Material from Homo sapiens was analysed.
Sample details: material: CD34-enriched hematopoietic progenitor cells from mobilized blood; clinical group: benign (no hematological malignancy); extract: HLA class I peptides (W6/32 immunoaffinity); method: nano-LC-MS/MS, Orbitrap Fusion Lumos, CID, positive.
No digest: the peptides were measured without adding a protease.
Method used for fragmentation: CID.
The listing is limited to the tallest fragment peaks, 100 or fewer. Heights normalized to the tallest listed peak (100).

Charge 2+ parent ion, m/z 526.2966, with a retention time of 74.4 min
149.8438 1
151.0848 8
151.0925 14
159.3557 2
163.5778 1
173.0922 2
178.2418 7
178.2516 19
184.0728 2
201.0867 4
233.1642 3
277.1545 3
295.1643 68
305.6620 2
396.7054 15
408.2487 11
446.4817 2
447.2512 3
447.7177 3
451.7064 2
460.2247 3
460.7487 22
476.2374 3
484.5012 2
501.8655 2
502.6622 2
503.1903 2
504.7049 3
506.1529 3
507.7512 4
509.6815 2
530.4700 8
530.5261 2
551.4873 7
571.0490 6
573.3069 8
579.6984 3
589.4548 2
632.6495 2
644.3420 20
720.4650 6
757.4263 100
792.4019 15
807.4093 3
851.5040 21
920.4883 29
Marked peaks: y2 295.1643; y3 408.2487; y6 720.4650; y7 851.5040; b2 201.0867; b4 460.2247; b5 573.3069; b6 644.3420; b7 757.4263; b8 920.4883; b8++ 460.7487; y2-H2O 277.1545; a2 173.0922
Sequence: AEMKIAIYL
Match confidence: 0.99
Mods: none; Elemental formula: C49H82N10O13S; Theoretical neutral mass: 1050.5784 Da; Mass error: +0.3 ppm; Intensity explained: 66%; Organism: Homo sapiens; Residues whose order the peaks leave open: A1-E2